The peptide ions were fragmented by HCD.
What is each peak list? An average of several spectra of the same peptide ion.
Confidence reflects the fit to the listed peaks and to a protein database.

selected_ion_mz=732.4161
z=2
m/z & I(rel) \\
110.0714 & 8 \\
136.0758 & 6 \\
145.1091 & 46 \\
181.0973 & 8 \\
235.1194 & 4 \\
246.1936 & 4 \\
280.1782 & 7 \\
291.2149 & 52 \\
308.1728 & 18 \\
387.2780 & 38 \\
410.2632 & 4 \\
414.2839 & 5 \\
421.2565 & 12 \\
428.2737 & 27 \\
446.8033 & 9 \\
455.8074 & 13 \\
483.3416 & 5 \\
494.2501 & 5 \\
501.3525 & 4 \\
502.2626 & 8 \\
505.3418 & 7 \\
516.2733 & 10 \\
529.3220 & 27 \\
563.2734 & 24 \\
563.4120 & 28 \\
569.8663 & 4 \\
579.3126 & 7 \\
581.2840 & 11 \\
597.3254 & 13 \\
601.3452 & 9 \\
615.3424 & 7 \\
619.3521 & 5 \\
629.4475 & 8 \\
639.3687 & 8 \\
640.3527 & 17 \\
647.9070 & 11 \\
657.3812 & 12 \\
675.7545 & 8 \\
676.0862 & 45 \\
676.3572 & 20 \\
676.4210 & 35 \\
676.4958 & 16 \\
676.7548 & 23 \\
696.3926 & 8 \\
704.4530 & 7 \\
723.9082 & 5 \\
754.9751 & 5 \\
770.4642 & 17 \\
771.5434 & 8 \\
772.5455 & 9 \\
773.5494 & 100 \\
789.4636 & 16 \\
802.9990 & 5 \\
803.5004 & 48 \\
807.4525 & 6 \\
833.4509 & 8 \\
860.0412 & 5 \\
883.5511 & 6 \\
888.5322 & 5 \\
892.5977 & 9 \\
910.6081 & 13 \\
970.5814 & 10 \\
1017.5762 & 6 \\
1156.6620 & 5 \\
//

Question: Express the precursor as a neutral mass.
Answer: The neutral mass is 1462.818 Da, from (m/z − 1.00728) × 2.

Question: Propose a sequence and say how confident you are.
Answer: (+144.10)-YWSLIQTHK(+144.10) [99%]

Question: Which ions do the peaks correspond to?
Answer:
291.2149: y1
145.1091: intact tag
529.3220: y3
428.2737: y2
563.2734: b3-H2O
676.3572: b4-H2O
308.1728: b1
770.4642: y5
640.3527: y4-NH3
657.3812: y4
581.2840: b3
970.5814: y7
639.3687: y4-H2O
110.0714: imm H
280.1782: a1
807.4525: b5
136.0758: imm Y
883.5511: y6
1156.6620: y8
723.9082: prec-NH3^2
494.2501: b2
410.2632: y2-H2O

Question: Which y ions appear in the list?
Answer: y1, y2, y3, y4, y5, y6, y7 and y8.

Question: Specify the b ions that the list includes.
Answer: b1, b2, b3 and b5.